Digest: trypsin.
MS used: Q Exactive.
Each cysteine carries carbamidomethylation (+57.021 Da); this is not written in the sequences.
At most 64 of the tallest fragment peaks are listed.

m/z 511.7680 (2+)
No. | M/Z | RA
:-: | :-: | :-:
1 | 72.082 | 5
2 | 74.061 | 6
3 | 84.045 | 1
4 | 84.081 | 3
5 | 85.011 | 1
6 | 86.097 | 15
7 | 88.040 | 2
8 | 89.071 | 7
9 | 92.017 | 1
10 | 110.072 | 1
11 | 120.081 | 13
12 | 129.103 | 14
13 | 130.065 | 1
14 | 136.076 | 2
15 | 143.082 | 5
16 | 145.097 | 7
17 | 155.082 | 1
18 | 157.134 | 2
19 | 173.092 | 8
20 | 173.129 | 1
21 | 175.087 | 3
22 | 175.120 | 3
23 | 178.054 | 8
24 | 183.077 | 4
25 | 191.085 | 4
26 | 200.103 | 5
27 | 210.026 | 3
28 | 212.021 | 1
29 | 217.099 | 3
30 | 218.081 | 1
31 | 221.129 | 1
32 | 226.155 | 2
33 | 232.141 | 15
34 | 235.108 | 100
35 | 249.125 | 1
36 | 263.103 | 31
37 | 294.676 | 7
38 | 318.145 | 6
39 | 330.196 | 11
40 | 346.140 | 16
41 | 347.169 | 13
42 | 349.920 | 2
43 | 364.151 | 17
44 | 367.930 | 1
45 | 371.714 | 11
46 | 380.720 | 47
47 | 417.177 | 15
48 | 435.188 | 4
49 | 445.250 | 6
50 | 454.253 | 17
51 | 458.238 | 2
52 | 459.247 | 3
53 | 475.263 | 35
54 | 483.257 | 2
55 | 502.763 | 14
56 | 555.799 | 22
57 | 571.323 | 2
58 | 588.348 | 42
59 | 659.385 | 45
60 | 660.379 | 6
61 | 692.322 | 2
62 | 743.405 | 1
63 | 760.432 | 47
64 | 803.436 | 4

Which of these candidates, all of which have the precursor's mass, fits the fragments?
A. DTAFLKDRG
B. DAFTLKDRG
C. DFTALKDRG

DFTALKDRG, listed as C.

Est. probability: 99%
Fragment annotation: 74.06 (Imm-T), 84.08 (Imm-K-NH3), 86.10 (Imm-L/I), 88.04 (a1), 120.08 (Imm-F), 145.10 (TA-CO internal), 155.08 (TA-H2O internal), 173.09 (TA internal), 221.13 (FT-CO internal), 232.14 (y2), 235.11 (a2), 249.13 (FT internal), 263.10 (b2), 294.68 (y5++), 330.20 (y6++), 346.14 (b3-H2O), 347.17 (y3), 364.15 (b3), 371.71 (y7-H2O++), 380.72 (y7++), 417.18 (b4-H2O), 435.19 (b4), 445.25 (y8-H2O++), 454.25 (y8++), 458.24 (y4-NH3), 475.26 (y4), 502.76 (precursor-H2O++), 571.32 (y5-NH3), 588.35 (y5), 659.39 (y6), 743.41 (y7-NH3), 760.43 (y7)